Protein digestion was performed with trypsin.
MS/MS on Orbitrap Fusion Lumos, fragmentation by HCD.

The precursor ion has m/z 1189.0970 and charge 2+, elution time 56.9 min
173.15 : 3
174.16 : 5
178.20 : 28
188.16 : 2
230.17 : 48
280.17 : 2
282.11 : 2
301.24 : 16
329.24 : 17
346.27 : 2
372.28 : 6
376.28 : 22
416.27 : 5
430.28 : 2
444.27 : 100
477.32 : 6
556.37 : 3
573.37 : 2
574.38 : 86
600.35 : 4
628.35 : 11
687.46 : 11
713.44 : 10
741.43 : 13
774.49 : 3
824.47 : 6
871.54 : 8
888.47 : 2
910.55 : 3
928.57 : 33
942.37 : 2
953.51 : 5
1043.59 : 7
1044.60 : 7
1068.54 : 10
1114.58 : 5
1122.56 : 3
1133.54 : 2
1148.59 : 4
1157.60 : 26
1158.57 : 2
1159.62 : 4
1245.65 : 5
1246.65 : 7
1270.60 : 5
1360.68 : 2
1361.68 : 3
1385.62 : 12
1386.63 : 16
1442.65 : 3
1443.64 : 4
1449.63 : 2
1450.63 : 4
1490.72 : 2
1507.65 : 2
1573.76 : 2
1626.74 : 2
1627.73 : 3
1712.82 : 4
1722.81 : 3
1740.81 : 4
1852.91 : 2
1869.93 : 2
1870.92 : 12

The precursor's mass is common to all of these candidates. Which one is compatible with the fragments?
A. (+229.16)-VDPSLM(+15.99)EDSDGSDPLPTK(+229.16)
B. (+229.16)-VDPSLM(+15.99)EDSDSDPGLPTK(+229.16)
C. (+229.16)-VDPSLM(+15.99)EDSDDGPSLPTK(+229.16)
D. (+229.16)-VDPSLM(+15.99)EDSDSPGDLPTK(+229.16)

(+229.16)-VDPSLM(+15.99)EDSDDGPSLPTK(+229.16), labeled C. Matched b and y ions stand at 12 for A, 12 for B, 16 for C and 12 for D.

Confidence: 99%
Labelled peaks:
230.17	tag ion
301.24	a1
329.24	b1
376.28	y1
416.27	a2
444.27	b2
477.32	y2
556.37	y3-H2O
574.38	y3
600.35	a4
628.35	b4
687.46	y4
713.44	a5
741.43	b5
774.49	y5
824.47	b6-CH4SO
871.54	y6
888.47	b6
910.55	y7-H2O
928.57	y7
953.51	b7-CH4SO
1043.59	y8
1044.60	y8 iso1
1068.54	b8-CH4SO
1245.65	y10
1246.65	y10 iso1
1270.60	b10-CH4SO
1360.68	y11
1361.68	y11 iso1
1385.62	b11-CH4SO
1386.63	b11-CH4SO iso1
1442.65	b12-CH4SO
1443.64	b12-CH4SO iso1
1449.63	b11
1626.74	b14-CH4SO
1627.73	b14-CH4SO iso1
1869.93	y16-CH4SO